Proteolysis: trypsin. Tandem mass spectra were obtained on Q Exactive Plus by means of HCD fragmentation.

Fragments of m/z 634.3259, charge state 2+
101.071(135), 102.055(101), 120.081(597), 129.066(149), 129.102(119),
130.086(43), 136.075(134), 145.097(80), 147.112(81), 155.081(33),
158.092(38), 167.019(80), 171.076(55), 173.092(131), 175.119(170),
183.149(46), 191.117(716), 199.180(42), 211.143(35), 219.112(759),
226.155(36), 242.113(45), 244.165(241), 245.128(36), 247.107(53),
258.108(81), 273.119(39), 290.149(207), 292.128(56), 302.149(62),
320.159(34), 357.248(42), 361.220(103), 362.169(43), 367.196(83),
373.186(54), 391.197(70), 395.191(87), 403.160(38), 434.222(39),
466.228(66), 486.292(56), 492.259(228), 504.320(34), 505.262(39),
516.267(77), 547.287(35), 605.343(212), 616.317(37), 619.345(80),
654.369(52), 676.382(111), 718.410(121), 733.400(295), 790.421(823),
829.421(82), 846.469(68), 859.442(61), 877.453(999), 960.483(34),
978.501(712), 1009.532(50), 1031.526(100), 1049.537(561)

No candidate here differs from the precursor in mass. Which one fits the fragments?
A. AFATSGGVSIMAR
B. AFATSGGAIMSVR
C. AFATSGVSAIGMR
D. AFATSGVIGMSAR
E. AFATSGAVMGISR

Option B.

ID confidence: 99%
Peak identities:
101.071: int(GA-28)
120.081: imm. F
129.066: int(GA)
145.097: int(AT-28)
155.081: int(AT-18)
158.092: y1-17
173.092: int(AT)
175.119: y1
191.117: a2
219.112: b2
273.119: int(SGGA)
290.149: b3
302.149: int(FAT-18)
320.159: int(FAT)
361.220: y3
373.186: b4-18
391.197: b4
492.259: y4
516.267: y11-18^2
605.343: y5
676.382: y6
733.400: y7
790.421: y8
859.442: y9-18
877.453: y9
960.483: y10-18
978.501: y10
1031.526: y11-18
1049.537: y11